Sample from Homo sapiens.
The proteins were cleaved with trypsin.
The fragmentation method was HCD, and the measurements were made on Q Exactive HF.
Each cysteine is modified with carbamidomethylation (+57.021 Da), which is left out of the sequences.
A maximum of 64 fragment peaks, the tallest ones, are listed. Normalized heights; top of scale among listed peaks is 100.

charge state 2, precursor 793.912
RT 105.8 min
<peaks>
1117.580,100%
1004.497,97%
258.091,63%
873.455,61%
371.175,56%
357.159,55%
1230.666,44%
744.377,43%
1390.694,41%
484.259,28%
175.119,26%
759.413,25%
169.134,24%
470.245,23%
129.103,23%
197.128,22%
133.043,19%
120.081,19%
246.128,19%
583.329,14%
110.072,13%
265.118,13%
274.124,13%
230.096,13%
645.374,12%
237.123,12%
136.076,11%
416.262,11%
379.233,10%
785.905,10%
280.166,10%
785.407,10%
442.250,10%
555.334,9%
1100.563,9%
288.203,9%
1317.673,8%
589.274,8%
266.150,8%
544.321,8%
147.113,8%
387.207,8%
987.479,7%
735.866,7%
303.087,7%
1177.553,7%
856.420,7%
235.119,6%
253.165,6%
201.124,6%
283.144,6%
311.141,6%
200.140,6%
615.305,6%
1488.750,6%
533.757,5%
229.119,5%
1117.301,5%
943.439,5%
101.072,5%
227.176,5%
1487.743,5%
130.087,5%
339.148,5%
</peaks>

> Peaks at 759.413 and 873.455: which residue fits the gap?
Gap of 114.042 observed, consistent with residue mass 114.043 for asparagine (N).

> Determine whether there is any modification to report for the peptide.
No, none.

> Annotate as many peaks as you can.
175.119  y1
288.203  y2
416.262  y3
544.321  y4
645.374  y5
759.413  y6
873.455  y7
1004.497  y8
1117.580  y9
1230.666  y10
1390.694  y11
1487.743  y12
744.377  y12 2+
197.128  b2
357.159  b3
470.245  b4
583.329  b5
856.420  y7-NH3
1100.563  y9-NH3
735.866  y12-NH3 2+
339.148  b3-H2O
169.134  a2
442.250  a4
555.334  a5
227.176  int. IL
230.096  int. PC-CO
246.128  int. CI-CO
258.091  int. PC
274.124  int. CI
371.175  int. PCI
387.207  int. CIL
484.259  int. PCIL
101.072  Imm-Q
133.043  Imm-C(cam)
1488.750  y12 isotope

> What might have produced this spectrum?
VPCILMNNTQQLR
Match confidence: 0.99
Also possible: none